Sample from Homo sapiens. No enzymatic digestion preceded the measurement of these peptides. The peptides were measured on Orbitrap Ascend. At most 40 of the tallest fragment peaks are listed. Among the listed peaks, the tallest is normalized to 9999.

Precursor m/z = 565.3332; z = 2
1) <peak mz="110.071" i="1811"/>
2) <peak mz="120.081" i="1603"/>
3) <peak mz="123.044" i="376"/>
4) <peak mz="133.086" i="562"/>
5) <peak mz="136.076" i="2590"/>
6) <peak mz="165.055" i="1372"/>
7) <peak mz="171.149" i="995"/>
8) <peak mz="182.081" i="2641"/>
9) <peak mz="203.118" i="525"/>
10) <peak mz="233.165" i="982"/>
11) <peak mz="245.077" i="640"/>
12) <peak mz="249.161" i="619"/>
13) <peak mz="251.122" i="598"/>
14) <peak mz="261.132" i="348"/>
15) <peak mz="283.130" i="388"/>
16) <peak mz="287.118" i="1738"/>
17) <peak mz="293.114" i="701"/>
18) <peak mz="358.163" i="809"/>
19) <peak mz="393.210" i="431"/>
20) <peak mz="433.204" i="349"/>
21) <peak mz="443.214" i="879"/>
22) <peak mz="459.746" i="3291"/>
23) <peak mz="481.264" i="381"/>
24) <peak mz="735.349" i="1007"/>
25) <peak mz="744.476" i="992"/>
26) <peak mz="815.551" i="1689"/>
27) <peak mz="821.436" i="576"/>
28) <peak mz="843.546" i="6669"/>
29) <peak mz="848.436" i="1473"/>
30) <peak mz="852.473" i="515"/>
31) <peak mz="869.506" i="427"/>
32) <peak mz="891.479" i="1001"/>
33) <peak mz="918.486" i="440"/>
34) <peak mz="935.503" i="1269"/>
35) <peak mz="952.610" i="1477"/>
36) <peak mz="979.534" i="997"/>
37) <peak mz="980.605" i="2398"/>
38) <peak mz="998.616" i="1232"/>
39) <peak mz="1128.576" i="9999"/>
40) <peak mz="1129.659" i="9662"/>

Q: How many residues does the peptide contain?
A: It has 9 residues.

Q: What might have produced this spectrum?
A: {"FLTRLLVHM": "98%"}

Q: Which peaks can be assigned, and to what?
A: y2 287.118, y7 869.506, b6 744.476, b7 843.546, b8 980.605, y7-NH3 852.473, a2 233.165, a7 815.551, a8 952.610, precursor 1129.659, imm H 110.071, imm F 120.081